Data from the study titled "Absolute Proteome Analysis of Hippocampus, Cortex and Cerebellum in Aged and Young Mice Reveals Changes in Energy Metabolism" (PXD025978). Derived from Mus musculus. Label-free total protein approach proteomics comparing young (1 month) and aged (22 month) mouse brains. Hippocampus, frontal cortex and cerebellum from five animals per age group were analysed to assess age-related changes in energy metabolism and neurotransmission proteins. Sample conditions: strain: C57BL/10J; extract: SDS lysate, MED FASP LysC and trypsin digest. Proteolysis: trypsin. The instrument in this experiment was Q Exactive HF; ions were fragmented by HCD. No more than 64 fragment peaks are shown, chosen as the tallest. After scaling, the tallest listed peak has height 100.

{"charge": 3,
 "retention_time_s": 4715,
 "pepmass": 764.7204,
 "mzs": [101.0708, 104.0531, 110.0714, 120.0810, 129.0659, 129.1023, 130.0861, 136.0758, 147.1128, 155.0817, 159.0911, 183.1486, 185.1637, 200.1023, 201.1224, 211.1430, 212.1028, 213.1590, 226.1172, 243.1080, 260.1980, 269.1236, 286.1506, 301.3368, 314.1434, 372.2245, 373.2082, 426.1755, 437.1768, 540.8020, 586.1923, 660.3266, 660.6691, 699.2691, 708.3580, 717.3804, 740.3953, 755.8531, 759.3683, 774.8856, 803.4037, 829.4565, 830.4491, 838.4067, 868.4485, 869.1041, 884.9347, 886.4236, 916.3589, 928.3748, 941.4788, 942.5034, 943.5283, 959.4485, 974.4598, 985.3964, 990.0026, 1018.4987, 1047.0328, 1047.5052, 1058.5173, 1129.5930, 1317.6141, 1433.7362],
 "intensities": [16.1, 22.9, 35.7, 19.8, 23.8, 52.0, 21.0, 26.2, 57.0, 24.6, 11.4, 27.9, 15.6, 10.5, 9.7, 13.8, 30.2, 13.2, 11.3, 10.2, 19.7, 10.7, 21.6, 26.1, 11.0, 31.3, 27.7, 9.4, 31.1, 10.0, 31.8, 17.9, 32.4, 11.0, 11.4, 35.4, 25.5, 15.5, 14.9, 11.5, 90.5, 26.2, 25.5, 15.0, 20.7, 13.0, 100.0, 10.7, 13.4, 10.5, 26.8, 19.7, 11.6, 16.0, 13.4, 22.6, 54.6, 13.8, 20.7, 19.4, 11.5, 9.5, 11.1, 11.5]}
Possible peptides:
#1 AGAGGPLYGDGYGFRLPPSSPQK (prob. 99%)
PTMs: none; Formula: C104H154N28O31; Error: +2.6 ppm; Source protein: SRC kinase signaling inhibitor 1 (Srcin1, A0A571BG39); Location: 455-477; Neutral mass: 2291.139 Da; Order not fixed by the main ion series: A1-G2, G11-L16, P17-S20, P21-Q22
Ion assignments:
  101.0708 a2
  120.0810 immonium F
  129.0659 b2
  129.1023 y1-H2O
  130.0861 y1-NH3
  136.0758 immonium Y
  147.1128 y1
  155.0817 int(GP)
  183.1486 int(PL-CO)
  200.1023 b3
  211.1430 int(PL)
  212.1028 int(GGP)
  226.1172 int(PQ)
  243.1080 int(GAGG)
  286.1506 a5
  314.1434 b5
  372.2245 y3
  717.3804 y13++
  740.3953 y7
  774.8856 y14++
  803.4037 y15++
  884.9347 y16++
  941.4788 y17++
  990.0026 y18++
  1047.0328 y20++
  1433.7362 y13